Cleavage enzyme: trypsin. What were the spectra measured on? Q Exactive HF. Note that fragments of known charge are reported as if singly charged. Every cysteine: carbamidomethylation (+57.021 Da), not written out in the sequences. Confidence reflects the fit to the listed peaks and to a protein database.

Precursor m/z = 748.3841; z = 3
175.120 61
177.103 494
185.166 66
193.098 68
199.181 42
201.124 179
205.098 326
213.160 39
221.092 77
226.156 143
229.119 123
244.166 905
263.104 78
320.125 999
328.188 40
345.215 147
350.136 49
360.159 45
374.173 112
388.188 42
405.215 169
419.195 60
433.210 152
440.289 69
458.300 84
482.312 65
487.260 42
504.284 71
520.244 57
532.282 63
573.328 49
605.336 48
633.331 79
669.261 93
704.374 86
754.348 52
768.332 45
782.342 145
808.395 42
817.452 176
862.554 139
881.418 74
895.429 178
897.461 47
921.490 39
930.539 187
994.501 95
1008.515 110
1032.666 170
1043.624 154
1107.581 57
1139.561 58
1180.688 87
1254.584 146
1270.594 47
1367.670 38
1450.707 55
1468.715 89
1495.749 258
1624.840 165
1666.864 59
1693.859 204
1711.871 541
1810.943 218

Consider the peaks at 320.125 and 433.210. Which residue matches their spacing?
Gap: 113.085 | Match: leucine or isoleucine (L/I) | Residue mass: 113.084

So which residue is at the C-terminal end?
Lysine, symbol K.

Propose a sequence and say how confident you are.
#1 GFDLVSGGTDNHLILMDLTPK (99%)

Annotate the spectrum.
b3	320.125
y2	244.166
y16	1711.871
a2	177.103
b2	205.098
y17	1810.943
y16-H2O	1693.859
y8	930.539
int DL-CO	201.124
y7	817.452
a4	405.215
y15	1624.840
y9	1043.624
b4	433.210
y3	345.215
y2-H2O	226.156
int DL	229.119
y10	1180.688
y6	704.374
y4	458.300
int FD	263.104
a5	504.284
y4-H2O	440.289
int LV-CO	185.166
b5	532.282
y5	573.328
y17-NH3²⁺	897.461
int LMD	360.159
y3-NH3	328.188
int LV	213.160

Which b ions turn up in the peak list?
b2, b3, b4 and b5.

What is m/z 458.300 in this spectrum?
Ion: y4. m/z: 458.300. Corresponds to the last 4 residues (LTPK), charge 1+.

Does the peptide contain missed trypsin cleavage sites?
Count: 0.